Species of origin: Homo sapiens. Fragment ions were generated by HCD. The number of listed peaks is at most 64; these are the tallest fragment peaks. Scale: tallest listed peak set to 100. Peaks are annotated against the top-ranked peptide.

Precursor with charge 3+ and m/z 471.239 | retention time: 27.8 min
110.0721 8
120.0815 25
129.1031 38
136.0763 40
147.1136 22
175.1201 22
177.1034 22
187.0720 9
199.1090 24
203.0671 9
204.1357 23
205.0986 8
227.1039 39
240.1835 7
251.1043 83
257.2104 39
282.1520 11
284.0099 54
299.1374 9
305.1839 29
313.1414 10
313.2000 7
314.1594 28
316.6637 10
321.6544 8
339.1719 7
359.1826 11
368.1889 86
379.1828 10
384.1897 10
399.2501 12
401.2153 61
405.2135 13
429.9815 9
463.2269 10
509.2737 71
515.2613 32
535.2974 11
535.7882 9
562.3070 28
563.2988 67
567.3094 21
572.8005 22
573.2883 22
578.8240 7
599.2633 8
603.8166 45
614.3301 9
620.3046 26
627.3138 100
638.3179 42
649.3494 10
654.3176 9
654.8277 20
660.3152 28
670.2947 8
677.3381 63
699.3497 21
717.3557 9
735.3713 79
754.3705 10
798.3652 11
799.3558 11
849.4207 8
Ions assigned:
y1: 147.11
y2: 204.14
y3: 305.18
y5: 509.27
y6: 638.32
y7: 735.37
y7(2+): 368.19
y8: 849.42
b4: 563.30
b4(2+): 282.15
b5: 677.34
b5(2+): 339.17
y1-H2O: 129.10
y6-H2O: 620.30
y7-H2O: 717.36
y7-H2O(2+): 359.18
b5-NH3: 660.32
b6-NH3(2+): 379.18
a4: 535.30
a5: 649.35
internal GF-CO: 177.10
internal EG: 187.07
internal PE-CO: 199.11
internal GF: 205.10
internal PE: 227.10
immonium F: 120.08
immonium Y: 136.08
Best match: RDYKNPEGFTGK (confident, 99%)
Mods: none
Formula: C62H94N18O20
Bond coverage: 7 of 11
Taxon: Homo sapiens
Order not shown by the fragments: R1-K4, G8-F9